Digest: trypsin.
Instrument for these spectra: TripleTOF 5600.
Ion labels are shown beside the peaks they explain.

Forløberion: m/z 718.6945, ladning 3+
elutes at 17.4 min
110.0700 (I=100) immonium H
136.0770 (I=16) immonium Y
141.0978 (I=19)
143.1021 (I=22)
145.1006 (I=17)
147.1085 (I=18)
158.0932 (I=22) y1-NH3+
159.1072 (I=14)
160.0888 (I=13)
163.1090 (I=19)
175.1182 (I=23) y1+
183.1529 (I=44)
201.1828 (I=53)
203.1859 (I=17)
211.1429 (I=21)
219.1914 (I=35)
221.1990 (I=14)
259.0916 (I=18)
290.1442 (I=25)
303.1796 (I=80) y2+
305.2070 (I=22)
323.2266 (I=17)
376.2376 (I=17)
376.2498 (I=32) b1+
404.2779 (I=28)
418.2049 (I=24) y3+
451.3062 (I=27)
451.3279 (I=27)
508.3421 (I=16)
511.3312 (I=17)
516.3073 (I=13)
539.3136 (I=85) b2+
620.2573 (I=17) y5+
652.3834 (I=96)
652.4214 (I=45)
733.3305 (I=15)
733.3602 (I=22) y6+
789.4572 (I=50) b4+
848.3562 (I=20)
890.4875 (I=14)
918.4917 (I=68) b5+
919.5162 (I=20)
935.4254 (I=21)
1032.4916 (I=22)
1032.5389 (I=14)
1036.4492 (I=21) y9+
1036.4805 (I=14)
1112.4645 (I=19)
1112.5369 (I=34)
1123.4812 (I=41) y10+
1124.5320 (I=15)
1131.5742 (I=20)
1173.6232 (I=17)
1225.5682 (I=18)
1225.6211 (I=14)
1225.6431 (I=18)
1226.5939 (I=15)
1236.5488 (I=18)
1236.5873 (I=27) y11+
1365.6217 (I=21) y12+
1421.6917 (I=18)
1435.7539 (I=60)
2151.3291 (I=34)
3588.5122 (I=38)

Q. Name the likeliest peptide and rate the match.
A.
  (+304.21)-AYIHELSTSDISDDQR (high, 99%)

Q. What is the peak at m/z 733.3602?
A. m/z 733.3602 is labelled y6+, which refers to the last 6 residues (ISDDQR), charge 1+.

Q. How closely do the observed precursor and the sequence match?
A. Taking 718.6921 as the calculated m/z, the error equals +3.4 ppm.

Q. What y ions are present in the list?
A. y1, y2, y3, y5, y6, y9, y10, y11 and y12.

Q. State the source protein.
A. Selenoprotein O (Ahy_B09g099457, A0A444XUR1), residues 536 to 551 (shared; other genes: 1).